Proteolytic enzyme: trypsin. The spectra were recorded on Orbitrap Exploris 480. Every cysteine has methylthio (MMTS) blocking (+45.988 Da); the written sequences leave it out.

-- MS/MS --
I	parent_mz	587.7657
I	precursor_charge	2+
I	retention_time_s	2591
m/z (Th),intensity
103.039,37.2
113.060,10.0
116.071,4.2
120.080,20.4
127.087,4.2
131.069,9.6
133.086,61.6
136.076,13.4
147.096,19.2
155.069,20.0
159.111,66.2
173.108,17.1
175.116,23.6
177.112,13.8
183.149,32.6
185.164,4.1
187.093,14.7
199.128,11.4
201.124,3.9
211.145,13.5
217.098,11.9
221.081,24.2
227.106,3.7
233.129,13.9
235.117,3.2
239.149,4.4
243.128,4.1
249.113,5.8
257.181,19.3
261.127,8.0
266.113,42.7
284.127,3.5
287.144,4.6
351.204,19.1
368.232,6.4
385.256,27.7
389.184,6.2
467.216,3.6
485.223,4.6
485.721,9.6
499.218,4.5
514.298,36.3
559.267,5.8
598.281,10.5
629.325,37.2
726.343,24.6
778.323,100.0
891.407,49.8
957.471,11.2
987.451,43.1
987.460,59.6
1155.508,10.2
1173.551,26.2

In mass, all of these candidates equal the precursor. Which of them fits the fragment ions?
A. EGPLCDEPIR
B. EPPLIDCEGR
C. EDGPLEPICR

EGPLCDEPIR, candidate A.

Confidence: 0.99
Fragment assignments: 266.113 -> b3-H2O, 284.127 -> b3, 368.232 -> y3-NH3, 385.256 -> y3, 514.298 -> y4, 629.325 -> y5, 778.323 -> y6, 891.407 -> y7